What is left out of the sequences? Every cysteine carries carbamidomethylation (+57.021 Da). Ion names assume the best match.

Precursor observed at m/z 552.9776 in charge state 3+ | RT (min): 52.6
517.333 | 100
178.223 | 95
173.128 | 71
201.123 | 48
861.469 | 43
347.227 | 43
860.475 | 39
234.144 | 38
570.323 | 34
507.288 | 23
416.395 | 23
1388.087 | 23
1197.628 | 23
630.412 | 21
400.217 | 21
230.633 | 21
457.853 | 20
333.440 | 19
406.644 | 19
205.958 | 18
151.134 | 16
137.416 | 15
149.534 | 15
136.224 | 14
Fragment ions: 234.14 y2 +SK, 347.23 y3 +I, 517.33 y5 +AV, 630.41 y6 +I, 860.48 y8 +DD, 201.12 b2 +SL, 400.22 b4 +AQ, 570.32 b6 +LG, 173.13 a2
Sequence: SLAQLGVGADDIAVISK (99%)
Calculated mass: 1655.9094 Da; Matched intensity: 52%; Bonds covered: 8 of 16; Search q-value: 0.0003; Protein: Fatty acid synthase (MSMEI_4637, I7GCU8); Position in protein: 2875-2891; Taxon: Mycolicibacterium smegmatis; Measured neutral mass: 1655.911 Da; Residues the ladder does not order: S1-L2, A3-Q4, L5-G6, V7-A9, A13-V14, S16-K17

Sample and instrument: The sample derives from Mycolicibacterium smegmatis. The sample: material: cells; genotype: ApeB-FLAG; treatment: anhydrotetracycline induction; dose: 10 ng/mL anhydrotetracycline; time: exponential phase (6 h); medium: Middlebrook 7H9 with 0.2% glycerol and 0.05% Tween 80; extract: anti-FLAG immunoprecipitation eluate. Digestion: trypsin. Spectra were recorded on Orbitrap Fusion Lumos using HCD fragmentation.